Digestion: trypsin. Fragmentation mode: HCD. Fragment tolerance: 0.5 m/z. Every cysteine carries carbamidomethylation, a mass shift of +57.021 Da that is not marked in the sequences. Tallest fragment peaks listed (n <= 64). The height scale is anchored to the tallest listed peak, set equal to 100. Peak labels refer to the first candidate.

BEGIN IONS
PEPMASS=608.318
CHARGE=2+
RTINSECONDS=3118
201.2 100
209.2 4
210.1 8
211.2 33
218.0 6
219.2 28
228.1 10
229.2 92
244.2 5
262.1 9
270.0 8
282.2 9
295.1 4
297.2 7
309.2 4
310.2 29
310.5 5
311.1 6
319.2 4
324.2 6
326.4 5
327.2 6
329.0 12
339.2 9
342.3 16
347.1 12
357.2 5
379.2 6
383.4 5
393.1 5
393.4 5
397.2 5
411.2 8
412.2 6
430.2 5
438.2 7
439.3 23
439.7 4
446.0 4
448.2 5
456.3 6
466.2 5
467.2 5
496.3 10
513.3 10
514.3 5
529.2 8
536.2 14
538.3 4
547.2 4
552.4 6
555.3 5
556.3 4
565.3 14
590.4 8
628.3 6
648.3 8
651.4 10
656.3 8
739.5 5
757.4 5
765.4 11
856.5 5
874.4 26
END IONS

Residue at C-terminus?
V (valine).

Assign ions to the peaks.
219.2 y2 +TV | 379.2 y3 +C | 565.3 y5 +EG | 874.4 y8 +PLV | 229.2 b2 +DL | 342.3 b3 +L | 439.3 b4 +P | 552.4 b5 +L | 651.4 b6 +V | 547.2 y5-H2O | 856.5 y8-H2O | 211.2 b2-H2O | 324.2 b3-H2O | 201.2 a2 | 411.2 a4

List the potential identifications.
1. DLLPLVEGCTV | 99%

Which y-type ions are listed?
y2, y3, y5 and y8.

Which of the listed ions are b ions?
b2, b3, b4, b5 and b6.